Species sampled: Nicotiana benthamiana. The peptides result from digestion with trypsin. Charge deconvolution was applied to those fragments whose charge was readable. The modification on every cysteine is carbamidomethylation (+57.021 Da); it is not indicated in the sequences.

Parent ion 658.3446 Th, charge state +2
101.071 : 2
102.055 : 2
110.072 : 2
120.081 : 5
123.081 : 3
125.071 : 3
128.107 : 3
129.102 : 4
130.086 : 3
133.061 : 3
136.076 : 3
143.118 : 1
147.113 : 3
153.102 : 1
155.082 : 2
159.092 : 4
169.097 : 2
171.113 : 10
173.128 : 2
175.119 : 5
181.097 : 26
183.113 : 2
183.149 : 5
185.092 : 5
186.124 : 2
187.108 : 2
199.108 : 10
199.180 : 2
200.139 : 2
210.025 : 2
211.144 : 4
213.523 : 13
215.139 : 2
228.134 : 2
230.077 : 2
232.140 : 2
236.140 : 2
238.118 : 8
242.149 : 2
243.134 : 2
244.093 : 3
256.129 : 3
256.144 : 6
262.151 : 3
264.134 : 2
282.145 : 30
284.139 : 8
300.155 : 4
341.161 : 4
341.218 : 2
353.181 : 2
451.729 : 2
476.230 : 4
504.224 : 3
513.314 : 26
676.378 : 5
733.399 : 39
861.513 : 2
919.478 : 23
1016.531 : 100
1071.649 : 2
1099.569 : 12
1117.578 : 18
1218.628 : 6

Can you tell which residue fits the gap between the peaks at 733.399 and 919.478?
Measured gap 186.079 versus residue mass 186.079: a match to tryptophan (W).

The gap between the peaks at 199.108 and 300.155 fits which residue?
The difference is 101.047, which corresponds to threonine (T), residue mass 101.048.

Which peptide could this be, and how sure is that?
#1 PTTPWGYPALGR - 99%

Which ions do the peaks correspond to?
175.119 -> y1, 232.140 -> y2, 513.314 -> y5, 676.378 -> y6, 733.399 -> y7, 919.478 -> y8, 1016.531 -> y9, 1117.578 -> y10, 1218.628 -> y11, 199.108 -> b2, 300.155 -> b3, 451.729 -> y8-17^2, 1099.569 -> y10-18, 181.097 -> b2-18, 282.145 -> b3-18, 171.113 -> a2, 169.097 -> internal PA, 242.149 -> internal ALG, 256.144 -> internal PW-28, 284.139 -> internal PW, 341.161 -> internal PWG, 504.224 -> internal PWGY, 136.076 -> immonium Y, 159.092 -> immonium W

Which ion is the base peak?
The ion y9 gives the peak at m/z 1016.531; it corresponds to the last 9 residues (PWGYPALGR), charge 1+.

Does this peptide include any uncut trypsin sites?
No missed sites.